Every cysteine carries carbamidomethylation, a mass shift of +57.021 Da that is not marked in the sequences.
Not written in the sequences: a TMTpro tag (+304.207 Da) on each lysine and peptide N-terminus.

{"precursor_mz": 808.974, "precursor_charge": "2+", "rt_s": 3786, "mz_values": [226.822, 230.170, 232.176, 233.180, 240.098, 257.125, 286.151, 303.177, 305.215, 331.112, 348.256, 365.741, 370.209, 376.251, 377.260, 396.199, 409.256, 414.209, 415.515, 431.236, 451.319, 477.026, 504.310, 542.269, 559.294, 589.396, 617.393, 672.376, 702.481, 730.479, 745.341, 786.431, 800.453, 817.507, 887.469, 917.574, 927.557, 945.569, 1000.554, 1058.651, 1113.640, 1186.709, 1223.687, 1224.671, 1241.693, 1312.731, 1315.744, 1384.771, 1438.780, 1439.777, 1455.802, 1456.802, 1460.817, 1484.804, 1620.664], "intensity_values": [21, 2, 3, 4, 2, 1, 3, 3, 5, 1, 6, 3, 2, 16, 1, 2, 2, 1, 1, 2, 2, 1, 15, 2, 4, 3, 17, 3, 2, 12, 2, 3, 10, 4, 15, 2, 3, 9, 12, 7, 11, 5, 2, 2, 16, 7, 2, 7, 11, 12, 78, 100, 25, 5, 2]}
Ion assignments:
y2-NH3	286.151
y2	303.177
whole tag	305.215
a1	348.256
internal-QIQ	370.209
b1	376.251
y3-NH3	414.209
y3	431.236
b2	504.310
y4-NH3	542.269
y4	559.294
a3	589.396
b3	617.393
y5	672.376
a4	702.481
b4	730.479
b5	817.507
y7	887.469
a6	917.574
b6-H2O	927.557
b6	945.569
y8	1000.554
b7	1058.651
y9	1113.640
b8	1186.709
y10-H2O	1223.687
y10-NH3	1224.671
y10	1241.693
Suggested sequence: AQLLSQIQQQR
Chance of being right: 0.99
Also possible: none
PTMs: only the fixed ones | Molecular formula: C63[13C]7H122N20[15N]2O21 | Monoisotopic mass: 1615.9330 Da | Share of listed intensity explained: 37% | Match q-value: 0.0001 | Measured neutral mass: 1615.933 Da

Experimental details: The digesting enzyme was trypsin. Mass spectrometer: Orbitrap Fusion Lumos.